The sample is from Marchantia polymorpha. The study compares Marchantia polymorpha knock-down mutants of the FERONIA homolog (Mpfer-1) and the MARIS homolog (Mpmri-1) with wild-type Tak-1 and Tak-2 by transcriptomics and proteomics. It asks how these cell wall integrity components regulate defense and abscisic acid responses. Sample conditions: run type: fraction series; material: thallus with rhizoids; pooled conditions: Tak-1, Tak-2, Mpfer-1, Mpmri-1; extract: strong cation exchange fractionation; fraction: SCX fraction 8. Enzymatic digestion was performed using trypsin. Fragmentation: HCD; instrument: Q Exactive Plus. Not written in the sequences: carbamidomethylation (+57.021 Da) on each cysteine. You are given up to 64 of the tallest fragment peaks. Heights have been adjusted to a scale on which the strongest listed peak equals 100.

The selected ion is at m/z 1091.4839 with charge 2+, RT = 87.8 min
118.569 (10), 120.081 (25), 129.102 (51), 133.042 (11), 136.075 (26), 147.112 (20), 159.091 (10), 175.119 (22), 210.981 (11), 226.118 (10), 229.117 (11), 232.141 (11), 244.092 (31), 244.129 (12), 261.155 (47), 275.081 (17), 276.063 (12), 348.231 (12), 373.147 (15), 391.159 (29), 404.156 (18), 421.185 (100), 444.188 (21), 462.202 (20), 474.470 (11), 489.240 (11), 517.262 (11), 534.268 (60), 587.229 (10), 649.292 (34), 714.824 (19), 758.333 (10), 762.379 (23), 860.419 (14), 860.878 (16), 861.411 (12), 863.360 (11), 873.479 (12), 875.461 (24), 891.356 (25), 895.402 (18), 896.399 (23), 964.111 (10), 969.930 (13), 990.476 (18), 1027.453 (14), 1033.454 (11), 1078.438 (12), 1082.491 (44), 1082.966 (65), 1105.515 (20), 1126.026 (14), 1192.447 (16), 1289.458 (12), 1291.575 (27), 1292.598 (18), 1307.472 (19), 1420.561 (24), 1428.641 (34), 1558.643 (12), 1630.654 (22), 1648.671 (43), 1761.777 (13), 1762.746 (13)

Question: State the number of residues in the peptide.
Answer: 17 residues.

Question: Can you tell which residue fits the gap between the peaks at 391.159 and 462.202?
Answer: A difference of 71.043 is observed; it matches alanine (A), residue mass 71.037.

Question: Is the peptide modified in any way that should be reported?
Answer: The answer is no.

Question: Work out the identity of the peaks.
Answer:
147.11 → y1 +K
261.16 → y2 +N
421.19 → y3 +C
534.27 → y4 +I
649.29 → y5 +D
762.38 → y6 +L
875.46 → y7 +I
990.48 → y8 +D
1105.52 → y9 +D
1291.58 → y10 +W
1428.64 → y11 +H
714.82 → y11(2+)
860.88 → y13(2+) +YE
896.40 → y14(2+) +A
969.93 → y15(2+) +F
244.09 → b2 +EN
391.16 → b3 +F
462.20 → b4 +A
891.36 → b7 +YEH
1192.45 → b9 +WD
1307.47 → b10 +D
1420.56 → b11 +I
1648.67 → b13 +LD
1761.78 → b14 +I
129.10 → y1-H2O
244.13 → y2-NH3
404.16 → y3-NH3
373.15 → b3-H2O
444.19 → b4-H2O
1289.46 → b10-H2O
758.33 → b12-H2O(2+)
1630.65 → b13-H2O
863.36 → a7
1082.49 → precursor-H2O(2+)
1082.97 → precursor-NH3(2+)
229.12 → internal DI
275.08 → internal CN
120.08 → immonium F
133.04 → immonium C(cam)
136.08 → immonium Y
159.09 → immonium W

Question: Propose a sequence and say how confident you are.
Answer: ENFAYEHWDDILDICNK (prob. 0.99)

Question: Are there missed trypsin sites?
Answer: It has none.

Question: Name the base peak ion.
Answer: The signal at m/z 421.185 is annotated y3: the last 3 residues (CNK), charge 1+.

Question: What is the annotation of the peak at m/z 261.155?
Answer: It is y2 at m/z 261.155: the last 2 residues (NK), charge 1+.

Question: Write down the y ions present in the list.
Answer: y1, y2, y3, y4, y5, y6, y7, y8, y9, y10, y11, y13, y14 and y15.